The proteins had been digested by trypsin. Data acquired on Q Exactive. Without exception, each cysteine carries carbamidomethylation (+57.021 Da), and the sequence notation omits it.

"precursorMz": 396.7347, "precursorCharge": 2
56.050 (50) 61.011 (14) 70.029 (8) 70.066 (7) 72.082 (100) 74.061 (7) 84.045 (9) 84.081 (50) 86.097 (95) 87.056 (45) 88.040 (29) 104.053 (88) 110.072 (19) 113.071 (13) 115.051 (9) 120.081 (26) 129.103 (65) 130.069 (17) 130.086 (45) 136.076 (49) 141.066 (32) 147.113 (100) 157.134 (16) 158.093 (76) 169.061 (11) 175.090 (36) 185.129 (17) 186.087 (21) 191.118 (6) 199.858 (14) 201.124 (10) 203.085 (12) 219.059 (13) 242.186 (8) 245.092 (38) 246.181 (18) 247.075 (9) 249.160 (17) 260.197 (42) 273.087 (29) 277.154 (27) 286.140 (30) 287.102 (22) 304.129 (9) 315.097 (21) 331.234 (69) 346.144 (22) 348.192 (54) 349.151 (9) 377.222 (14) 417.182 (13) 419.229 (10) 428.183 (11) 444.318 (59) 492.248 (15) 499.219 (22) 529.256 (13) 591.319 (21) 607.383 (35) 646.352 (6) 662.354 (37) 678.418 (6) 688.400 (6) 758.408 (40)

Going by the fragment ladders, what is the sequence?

At charge 2+, a precursor m/z of 396.7347 gives a neutral mass of 791.455 Da.

y series, read from the C-terminus, beginning at water plus a proton (19.018):
y1 147.113: +128.095 = K
y2 260.197: +113.084 = L/I
y3 331.234: +71.037 = A
y4 444.318: +113.084 = L/I
y5 607.383: +163.065 = Y
y6 678.418: +71.035 = A
MH+ - last y ion: 114.04 = N

b series, read from the N-terminus, starting from a proton (1.007):
b2 186.087: +185.080 = a mass that would fit A + N, or G + Q
b3 349.151: +163.064 = Y
b? 646.352: +297.201 = a gap (residues unknown)
Delta (MH+ - H2O - last b): 128.10 = K

Matched to NAYIAIK, 791.454 Da calc. The ladders do not distinguish L from I.

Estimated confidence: very strong, 99%
Explained peaks: 84.081 is immonium K-NH3, 86.097 is immonium L/I, 87.056 is a1, 129.103 is y1-H2O, 130.086 is y1-NH3, 136.076 is immonium Y, 147.113 is y1, 158.093 is a2, 169.061 is b2-NH3, 186.087 is b2, 242.186 is y2-H2O, 260.197 is y2, 331.234 is y3, 348.192 is int AYI, 349.151 is b3, 419.229 is int AYIA, 444.318 is y4, 607.383 is y5, 646.352 is b6, 678.418 is y6
Probably mixed in: MAVDMVK (2+, m/z 397.20): 203.085 is b2, 246.181 is y2, 377.222 is y3, 417.182 is b4, 492.248 is y4, 591.319 is y5, 662.354 is y6